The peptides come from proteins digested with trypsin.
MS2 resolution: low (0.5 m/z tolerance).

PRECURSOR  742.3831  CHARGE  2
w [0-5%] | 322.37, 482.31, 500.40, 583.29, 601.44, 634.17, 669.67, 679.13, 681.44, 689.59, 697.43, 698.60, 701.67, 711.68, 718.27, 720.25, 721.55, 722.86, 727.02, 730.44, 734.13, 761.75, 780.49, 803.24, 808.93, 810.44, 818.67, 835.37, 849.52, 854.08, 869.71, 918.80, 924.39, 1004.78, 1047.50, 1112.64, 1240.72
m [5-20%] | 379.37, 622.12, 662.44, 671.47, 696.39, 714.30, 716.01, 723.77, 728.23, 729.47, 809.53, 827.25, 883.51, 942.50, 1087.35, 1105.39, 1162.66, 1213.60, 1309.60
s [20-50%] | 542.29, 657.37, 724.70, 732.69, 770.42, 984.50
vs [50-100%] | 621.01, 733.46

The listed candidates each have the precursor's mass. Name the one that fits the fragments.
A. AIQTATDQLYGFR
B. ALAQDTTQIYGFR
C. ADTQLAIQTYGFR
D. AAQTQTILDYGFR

The answer is D. b and y ions with a match: 9 for A, 8 for B, 7 for C and 18 for D.

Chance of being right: 99%
Labelled peaks: 322.37 = y2 | 379.37 = y3 | 482.31 = b5-H2O | 500.40 = b5 | 542.29 = y4 | 583.29 = b6-H2O | 601.44 = b6 | 657.37 = y5 | 696.39 = b7-H2O | 714.30 = b7 | 733.46 = precursor-H2O++ | 770.42 = y6 | 809.53 = b8-H2O | 827.25 = b8 | 883.51 = y7 | 924.39 = b9-H2O | 942.50 = b9 | 984.50 = y8 | 1105.39 = b10 | 1112.64 = y9 | 1162.66 = b11 | 1213.60 = y10 | 1309.60 = b12